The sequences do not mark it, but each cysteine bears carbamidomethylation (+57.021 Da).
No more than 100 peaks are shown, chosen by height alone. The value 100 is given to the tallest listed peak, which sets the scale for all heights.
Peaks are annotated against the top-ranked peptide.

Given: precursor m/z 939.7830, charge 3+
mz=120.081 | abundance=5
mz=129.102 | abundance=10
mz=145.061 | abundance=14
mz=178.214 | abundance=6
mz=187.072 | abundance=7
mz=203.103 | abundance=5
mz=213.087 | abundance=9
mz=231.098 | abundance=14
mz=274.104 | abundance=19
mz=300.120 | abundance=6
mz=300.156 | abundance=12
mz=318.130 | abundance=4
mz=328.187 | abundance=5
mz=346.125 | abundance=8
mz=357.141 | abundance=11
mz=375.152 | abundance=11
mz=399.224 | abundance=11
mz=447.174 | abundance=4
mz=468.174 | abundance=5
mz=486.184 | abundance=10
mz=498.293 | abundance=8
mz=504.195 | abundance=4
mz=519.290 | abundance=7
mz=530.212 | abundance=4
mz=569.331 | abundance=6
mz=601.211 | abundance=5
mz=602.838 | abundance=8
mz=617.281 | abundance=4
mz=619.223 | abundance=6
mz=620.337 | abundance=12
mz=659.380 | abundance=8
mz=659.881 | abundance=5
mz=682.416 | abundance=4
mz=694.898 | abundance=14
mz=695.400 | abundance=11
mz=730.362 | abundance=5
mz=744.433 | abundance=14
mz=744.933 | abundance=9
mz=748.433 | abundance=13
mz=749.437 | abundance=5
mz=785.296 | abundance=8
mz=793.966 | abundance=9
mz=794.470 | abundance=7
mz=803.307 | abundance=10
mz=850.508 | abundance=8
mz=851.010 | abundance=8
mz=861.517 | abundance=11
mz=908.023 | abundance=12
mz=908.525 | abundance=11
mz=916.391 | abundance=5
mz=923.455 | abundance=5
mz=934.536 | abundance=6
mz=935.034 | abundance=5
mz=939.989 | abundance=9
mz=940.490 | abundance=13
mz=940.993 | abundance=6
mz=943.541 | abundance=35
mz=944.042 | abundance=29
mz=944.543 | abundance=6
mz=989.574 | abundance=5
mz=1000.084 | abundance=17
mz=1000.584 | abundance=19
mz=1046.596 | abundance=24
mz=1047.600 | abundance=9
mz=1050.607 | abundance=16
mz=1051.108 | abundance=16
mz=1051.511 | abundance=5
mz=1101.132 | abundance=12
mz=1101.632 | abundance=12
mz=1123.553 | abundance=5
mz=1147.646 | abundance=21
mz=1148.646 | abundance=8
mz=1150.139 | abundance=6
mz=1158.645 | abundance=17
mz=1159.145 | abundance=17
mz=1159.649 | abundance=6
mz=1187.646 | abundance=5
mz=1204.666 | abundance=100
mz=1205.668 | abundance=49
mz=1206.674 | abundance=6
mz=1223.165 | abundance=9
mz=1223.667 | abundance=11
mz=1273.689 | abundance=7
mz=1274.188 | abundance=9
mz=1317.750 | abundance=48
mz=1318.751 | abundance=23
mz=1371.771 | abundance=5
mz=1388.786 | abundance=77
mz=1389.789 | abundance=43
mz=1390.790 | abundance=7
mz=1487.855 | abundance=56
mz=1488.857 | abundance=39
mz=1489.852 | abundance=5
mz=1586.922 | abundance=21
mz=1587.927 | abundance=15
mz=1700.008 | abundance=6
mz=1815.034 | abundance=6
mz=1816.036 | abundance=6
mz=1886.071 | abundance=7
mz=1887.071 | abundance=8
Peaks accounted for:
519.29	y5
620.34	y6
748.43	y7
861.52	y8
989.57	y9
1046.60	y10
1147.65	y11
1204.67	y12
602.84	y12++
1317.75	y13
659.38	y13++
1388.79	y14
694.90	y14++
1487.86	y15
744.43	y15++
1586.92	y16
793.97	y16++
1700.01	y17
850.51	y17++
1815.03	y18
908.02	y18++
1886.07	y19
943.54	y19++
1000.08	y20++
1050.61	y21++
1187.65	y12-NH3
1371.77	y14-NH3
934.54	y19-H2O++
145.06	internal-GS
187.07	internal-AD
300.16	internal-IAD
328.19	internal-DLV
399.22	internal-ADLV
659.88	y13++ isotope
695.40	y14++ isotope
744.93	y15++ isotope
749.44	y7 isotope
794.47	y16++ isotope
851.01	y17++ isotope
908.53	y18++ isotope
935.03	y19-H2O++ isotope
944.04	y19++ isotope
944.54	y19++ 2nd isotope
1000.58	y20++ isotope
1047.60	y10 isotope
1051.11	y21++ isotope
1148.65	y11 isotope
1205.67	y12 isotope
1206.67	y12 2nd isotope
1318.75	y13 isotope
1389.79	y14 isotope
1390.79	y14 2nd isotope
1488.86	y15 isotope
1489.85	y15 2nd isotope
1587.93	y16 isotope
1816.04	y18 isotope
1887.07	y19 isotope
Interpretation: [Glu->pyro-Glu]-ET[Phospho]EDT[Phospho]TIADLVVALGTGQIKTGSLSR 70%; else [Glu->pyro-Glu]-ETEDT[Phospho]T[Phospho]IADLVVALGTGQIKTGSLSR 20%
Same sequence; the site is what is uncertain.
Measured neutral mass: 2816.327 Da

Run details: The specimen is from Borreliella burgdorferi. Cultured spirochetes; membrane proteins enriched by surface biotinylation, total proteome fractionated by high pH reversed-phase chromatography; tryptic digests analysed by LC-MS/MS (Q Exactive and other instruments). Sample conditions: run type: fraction series; strain: B31-5A4; extract: total proteome, high pH reversed-phase fractionation; fraction: fraction 9.